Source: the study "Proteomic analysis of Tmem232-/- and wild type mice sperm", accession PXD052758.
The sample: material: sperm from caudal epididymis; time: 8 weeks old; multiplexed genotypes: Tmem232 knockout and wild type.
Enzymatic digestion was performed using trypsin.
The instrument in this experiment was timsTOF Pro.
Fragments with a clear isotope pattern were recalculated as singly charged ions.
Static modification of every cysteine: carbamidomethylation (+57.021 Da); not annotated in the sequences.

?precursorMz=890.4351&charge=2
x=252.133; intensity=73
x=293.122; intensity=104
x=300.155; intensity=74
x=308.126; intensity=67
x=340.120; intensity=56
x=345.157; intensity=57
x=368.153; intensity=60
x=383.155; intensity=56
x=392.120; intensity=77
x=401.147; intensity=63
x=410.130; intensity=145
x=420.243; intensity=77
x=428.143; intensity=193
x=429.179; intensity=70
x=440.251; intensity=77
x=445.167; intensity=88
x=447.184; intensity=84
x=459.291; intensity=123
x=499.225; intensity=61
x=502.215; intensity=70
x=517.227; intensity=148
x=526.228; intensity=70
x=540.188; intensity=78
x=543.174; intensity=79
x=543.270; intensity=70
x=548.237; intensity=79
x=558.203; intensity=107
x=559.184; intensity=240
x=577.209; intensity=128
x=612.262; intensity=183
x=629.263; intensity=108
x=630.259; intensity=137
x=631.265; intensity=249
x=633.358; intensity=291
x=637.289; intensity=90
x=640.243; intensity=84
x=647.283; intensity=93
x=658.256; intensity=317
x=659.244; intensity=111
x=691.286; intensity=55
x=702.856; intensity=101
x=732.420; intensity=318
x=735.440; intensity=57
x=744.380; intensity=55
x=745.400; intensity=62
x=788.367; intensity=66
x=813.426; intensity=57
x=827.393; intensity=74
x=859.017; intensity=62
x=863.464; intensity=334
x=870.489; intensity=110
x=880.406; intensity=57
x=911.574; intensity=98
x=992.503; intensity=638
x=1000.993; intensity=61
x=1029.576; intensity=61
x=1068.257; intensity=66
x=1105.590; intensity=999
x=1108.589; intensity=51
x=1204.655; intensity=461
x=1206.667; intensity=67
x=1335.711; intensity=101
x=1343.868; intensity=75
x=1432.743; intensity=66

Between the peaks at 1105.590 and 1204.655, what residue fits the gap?
The distance between the peaks is 99.065, which fits the residue mass of valine (V), 99.068.

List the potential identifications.
DGTGNMVIEMVSSLAQK
Confidence: firm

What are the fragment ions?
{"345.16": "int(NMV)", "428.14": "b5-NH3", "445.17": "b5", "459.29": "y4", "558.20": "b6-H2O", "559.18": "b6-NH3", "633.36": "y6", "658.26": "b7-NH3", "732.42": "y7", "788.37": "b8", "863.46": "y8", "992.50": "y9", "1105.59": "y10", "1204.66": "y11", "1335.71": "y12"}

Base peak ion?
You are looking at y10 at m/z 1105.590, which corresponds to the last 10 residues (IEMVSSLAQK), charge 1+.

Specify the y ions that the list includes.
y4, y6, y7, y8, y9, y10, y11 and y12.

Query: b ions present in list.
b5 and b8.

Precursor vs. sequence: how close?
+0.8 ppm, based on a calculated m/z of 890.4344.